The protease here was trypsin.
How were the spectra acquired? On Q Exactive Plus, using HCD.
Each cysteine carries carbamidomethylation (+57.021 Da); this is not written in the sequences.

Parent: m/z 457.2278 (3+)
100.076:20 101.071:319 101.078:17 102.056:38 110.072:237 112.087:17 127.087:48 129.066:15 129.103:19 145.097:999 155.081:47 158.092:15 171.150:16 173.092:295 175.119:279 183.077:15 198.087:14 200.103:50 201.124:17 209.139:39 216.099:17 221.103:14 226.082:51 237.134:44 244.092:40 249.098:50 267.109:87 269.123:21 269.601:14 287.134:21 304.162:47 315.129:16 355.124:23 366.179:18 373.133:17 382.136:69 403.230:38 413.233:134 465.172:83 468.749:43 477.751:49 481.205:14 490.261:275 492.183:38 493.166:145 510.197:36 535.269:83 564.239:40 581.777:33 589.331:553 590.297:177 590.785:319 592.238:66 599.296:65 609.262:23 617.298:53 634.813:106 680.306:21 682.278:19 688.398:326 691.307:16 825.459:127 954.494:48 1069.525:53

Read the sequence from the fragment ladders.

Neutral mass 1368.662 Da (precursor m/z 457.2278, 3+).

y ions read from the C-terminal end; the starting point is water plus a proton (19.018):
y1 175.119: +156.101 = R
y2 304.162: +129.043 = E
y3 403.230: +99.068 = V
y4 490.261: +87.031 = S
y5 589.331: +99.070 = V
y6 688.398: +99.067 = V
y7 825.459: +137.061 = H
y8 954.494: +129.035 = E
y9 1069.525: +115.031 = D
Step from the final y ion to the whole peptide (MH+): 300.14 = an unassigned stretch

b series, read from the N-terminus, starting from a proton (1.007):
b2 173.092: +172.085 = possibly A + T (order not shown)
b? 682.278: +509.186 = an unassigned stretch

Joining the ladders at b 173.092 and y 1069.525: 128.06 = Q

That gives [172.085 Da]QDEHVVSVER; these steps do not settle the rest.

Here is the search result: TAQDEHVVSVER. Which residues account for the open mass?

TA accounts for the 172.085 gap (calc. 172.085).
Whole peptide: calculated 1368.663 Da, measured 1368.662.

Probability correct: 99%
Assignments: a2 = 145.097, y5 = 589.331, y6 = 688.398, Imm-Q = 101.071, y10-17(2+) = 590.785, b2 = 173.092, y1 = 175.119, y4 = 490.261, Imm-H = 110.072, y10-18(2+) = 590.297, y7(2+) = 413.233, y7 = 825.459, y11(2+) = 634.813, int(EH) = 267.109, y9(2+) = 535.269, int(DEH) = 382.136, y10(2+) = 599.296, y9 = 1069.525, int(EH-18) = 249.098, int(AQ) = 200.103, y8(2+) = 477.751, y8 = 954.494, b2-18 = 155.081, y2 = 304.162, int(HV) = 237.134, y8-18(2+) = 468.749, int(QD) = 244.092, int(HV-28) = 209.139, y3 = 403.230, Imm-E = 102.056, int(QDEH) = 510.197, int(QDE-18) = 355.124, y2-17 = 287.134, b6 = 682.278, int(EHV) = 366.179, int(QDE) = 373.133, int(QD-28) = 216.099, Imm-R-17 = 112.087, int(AQD) = 315.129, y1-17 = 158.092, int(DEHV) = 481.205